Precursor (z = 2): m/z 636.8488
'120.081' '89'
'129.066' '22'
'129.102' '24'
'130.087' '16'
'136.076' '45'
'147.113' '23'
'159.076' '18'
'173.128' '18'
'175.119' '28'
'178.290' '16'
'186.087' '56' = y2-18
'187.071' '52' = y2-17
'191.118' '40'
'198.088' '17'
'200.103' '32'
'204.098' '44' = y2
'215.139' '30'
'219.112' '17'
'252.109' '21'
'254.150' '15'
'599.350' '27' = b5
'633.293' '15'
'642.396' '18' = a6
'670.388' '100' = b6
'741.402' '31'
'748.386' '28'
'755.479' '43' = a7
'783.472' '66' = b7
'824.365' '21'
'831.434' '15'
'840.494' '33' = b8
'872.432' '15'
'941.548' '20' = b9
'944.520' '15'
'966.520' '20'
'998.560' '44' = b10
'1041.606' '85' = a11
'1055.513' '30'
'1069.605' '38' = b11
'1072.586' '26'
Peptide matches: {"RLSELALGTGAQG": "confident, 99%"}
Modifications: none
Molecular formula: C53H93N17O19
Monoisotopic mass: 1271.6834 Da
Precursor error: -0.2 ppm
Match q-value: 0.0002
Protein: [F-actin]-monooxygenase MICAL1 (MICAL1, Q8TDZ2)
Protein positions: 1055-1067
Species: Homo sapiens
Precursor neutral mass: 1271.683 Da
Order not shown by the fragments: R1-L5, Q12-G13

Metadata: The biological material was derived from Homo sapiens. The proteins had been digested by trypsin. The fragmentation method was HCD, and the measurements were made on Orbitrap Fusion Lumos.